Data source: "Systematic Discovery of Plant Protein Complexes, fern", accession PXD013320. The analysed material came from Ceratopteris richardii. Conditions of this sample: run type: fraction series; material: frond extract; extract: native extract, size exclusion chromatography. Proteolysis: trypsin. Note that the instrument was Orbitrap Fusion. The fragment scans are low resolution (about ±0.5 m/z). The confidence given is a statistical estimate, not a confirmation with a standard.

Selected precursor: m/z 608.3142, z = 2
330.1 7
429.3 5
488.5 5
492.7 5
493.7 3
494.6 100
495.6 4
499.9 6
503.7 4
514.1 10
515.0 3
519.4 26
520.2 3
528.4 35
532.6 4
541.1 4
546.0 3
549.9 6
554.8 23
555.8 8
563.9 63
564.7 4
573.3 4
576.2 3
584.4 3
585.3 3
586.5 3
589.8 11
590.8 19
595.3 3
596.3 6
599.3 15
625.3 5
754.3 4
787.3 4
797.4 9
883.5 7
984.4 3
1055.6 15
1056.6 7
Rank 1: VSNKPVEETAAA
Probability correct: 0.99
PTMs: none
Calculated monoisotopic mass: 1214.6143 Da
Precursor mass error: -0.4 ppm
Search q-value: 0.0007
Protein match: peptidylprolyl isomerase (KP509_39G059500, A0A8T2Q1T4)
Location: 575-586
Protein's organism: Ceratopteris richardii
Measured neutral mass: 1214.614 Da
Peak annotations: {"b4": 429.3, "b10-H2O++": 519.4, "b10++": 528.4, "b11-H2O++": 554.8, "b11++": 563.9, "y6-H2O": 573.3, "p-H2O++": 599.3, "b6": 625.3, "b7": 754.3, "y8": 787.3, "b8": 883.5, "b9": 984.4, "b10": 1055.6, "b10 isotope": 1056.6}